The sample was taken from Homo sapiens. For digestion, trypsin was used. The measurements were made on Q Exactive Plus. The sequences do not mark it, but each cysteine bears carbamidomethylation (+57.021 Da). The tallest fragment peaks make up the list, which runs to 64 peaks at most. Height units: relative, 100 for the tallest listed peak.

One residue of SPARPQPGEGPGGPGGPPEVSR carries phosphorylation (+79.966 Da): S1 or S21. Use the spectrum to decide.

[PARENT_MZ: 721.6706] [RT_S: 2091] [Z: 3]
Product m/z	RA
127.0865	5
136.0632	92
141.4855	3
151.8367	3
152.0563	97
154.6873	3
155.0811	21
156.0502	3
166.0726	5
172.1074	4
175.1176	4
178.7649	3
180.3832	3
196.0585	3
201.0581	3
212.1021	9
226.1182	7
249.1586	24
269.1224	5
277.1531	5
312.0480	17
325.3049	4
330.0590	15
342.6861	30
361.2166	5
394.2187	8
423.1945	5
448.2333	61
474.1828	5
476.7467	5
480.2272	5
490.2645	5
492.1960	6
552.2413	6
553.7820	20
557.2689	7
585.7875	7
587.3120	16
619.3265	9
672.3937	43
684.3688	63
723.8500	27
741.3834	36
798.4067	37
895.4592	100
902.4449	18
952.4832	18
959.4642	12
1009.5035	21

ion(s): y(9)²⁺ at 448.2333, y(6) at 684.3688 and y(9) at 895.4592 | fits: S1 | does not fit: S21. The site is S1, and the peptide is written S[Phospho]PARPQPGEGPGGPGGPPEVSR.

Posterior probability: 99%
Fragment matches: 895.46 -> y(9), 684.37 -> y(6), 448.23 -> y(9)²⁺, 798.41 -> y(8), 741.38 -> y(7), 342.69 -> y(6)²⁺, 723.85 -> y(16)²⁺, 1009.50 -> y(11), 155.08 -> int. PG, 553.78 -> y(12)²⁺, 902.44 -> b(9)-H3PO4, 952.48 -> y(10), 587.31 -> y(5), 959.46 -> b(10)-H3PO4, 619.33 -> b(6)-H3PO4, 212.10 -> int. GPG, 394.22 -> b(4)-H3PO4, 557.27 -> b(12)-H3PO4²⁺, 585.79 -> b(13)-H3PO4²⁺, 226.12 -> int. PQ, 492.20 -> b(4), 361.22 -> y(3), 476.75 -> y(10)²⁺, 423.19 -> int. PGGPGG, 490.26 -> y(4), 269.12 -> int. GPGG, 127.09 -> int. PG-CO, 474.18 -> b(4)-H2O, 175.12 -> y(1), 172.11 -> y(3)-H2O²⁺